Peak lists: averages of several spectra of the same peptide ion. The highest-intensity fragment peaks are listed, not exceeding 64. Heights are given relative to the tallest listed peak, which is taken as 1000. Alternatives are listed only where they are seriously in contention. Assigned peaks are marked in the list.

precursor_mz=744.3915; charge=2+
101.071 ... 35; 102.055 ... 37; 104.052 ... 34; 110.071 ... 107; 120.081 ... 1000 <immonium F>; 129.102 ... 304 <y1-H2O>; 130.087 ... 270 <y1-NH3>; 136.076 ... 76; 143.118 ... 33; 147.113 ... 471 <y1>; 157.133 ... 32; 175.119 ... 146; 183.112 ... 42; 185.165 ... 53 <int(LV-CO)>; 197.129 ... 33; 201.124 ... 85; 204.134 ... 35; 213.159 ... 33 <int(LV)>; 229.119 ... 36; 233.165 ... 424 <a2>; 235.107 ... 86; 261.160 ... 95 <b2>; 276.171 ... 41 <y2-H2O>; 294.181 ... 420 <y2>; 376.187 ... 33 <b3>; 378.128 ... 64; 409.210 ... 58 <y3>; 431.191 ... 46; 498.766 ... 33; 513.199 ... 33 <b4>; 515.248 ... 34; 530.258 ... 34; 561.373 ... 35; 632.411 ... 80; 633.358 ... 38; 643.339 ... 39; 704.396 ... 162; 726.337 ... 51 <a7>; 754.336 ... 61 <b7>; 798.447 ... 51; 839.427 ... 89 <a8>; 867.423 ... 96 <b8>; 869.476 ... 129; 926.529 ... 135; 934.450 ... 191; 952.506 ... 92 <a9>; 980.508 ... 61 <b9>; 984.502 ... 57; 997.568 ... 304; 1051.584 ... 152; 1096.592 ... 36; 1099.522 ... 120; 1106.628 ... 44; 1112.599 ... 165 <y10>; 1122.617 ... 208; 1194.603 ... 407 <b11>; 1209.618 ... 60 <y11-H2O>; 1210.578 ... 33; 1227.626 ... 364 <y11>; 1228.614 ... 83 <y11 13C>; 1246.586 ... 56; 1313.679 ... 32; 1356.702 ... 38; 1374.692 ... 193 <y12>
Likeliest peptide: LFDDAGLILVDFK plus a sodium ion in place of a proton (+21.982 Da), site not determined, almost certain

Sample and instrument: Source organism: Escherichia coli. Fragmentation technique: HCD.